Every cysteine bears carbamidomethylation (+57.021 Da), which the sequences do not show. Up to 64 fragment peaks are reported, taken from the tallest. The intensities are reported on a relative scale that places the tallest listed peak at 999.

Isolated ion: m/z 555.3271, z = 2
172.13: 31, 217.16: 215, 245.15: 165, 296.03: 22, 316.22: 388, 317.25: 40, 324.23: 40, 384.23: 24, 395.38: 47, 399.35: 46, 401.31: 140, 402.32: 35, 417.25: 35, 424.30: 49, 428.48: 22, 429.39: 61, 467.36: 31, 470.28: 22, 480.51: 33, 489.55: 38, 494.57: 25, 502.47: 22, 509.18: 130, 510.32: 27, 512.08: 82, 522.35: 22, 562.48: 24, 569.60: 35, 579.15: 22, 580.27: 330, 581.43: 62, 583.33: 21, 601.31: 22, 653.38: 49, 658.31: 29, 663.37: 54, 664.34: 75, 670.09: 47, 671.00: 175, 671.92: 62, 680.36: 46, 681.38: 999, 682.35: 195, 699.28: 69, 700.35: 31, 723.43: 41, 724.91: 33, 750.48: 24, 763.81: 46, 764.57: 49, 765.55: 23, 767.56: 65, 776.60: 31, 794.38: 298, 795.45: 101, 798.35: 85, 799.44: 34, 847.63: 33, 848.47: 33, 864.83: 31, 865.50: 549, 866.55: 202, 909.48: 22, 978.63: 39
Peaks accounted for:
395.38: y3
509.18: y4
580.27: y5
681.38: y6
794.38: y7
865.50: y8
978.63: y9
245.15: b2
316.22: b3
429.39: b4
601.31: b6
663.37: y6-H2O
664.34: y6-NH3
848.47: y8-NH3
512.08: b5-H2O
583.33: b6-H2O
798.35: b8-H2O
217.16: a2
401.31: a4
510.32: y4 iso1
581.43: y5 iso1
682.35: y6 iso1
795.45: y7 iso1
866.55: y8 iso1
Assignment: MLAITANTLR[+6.0201]
Probability: 0.99
Close rivals: none found
Mods: a heavy SILAC label on R10
Precursor mass error: +2.4 ppm
Intensity explained: 73%
From protein: Dynamin-like GTPase OPA1, mitochondrial (OPA1, O60313)
Protein positions: 886-895
Residues the ladder does not order: T8-R10

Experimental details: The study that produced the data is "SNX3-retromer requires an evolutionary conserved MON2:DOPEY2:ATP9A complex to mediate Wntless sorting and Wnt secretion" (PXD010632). The analysed material came from Homo sapiens. The study identifies interaction partners of the retromer-associated sorting nexin SNX3 in human cells to understand how SNX3-retromer sorts the Wnt chaperone Wntless. GFP, GFP-SNX3 and GFP-SNX12 expressing RPE-1 cells were SILAC-labelled, immunoisolated with GFP traps, pooled and analysed together in one multiplexed LC-MS/MS dataset. Sample conditions: strain: RPE-1; material: cell lysate; extract: GFP nanotrap immunoprecipitation; silac channels: GFP (light), GFP-SNX3 (medium), GFP-SNX12 (heavy). The protein sample was treated with trypsin for digestion. Instrument: LTQ Orbitrap Velos (fragmentation by CID). Low-resolution MS/MS; allow 0.5 m/z on fragment masses.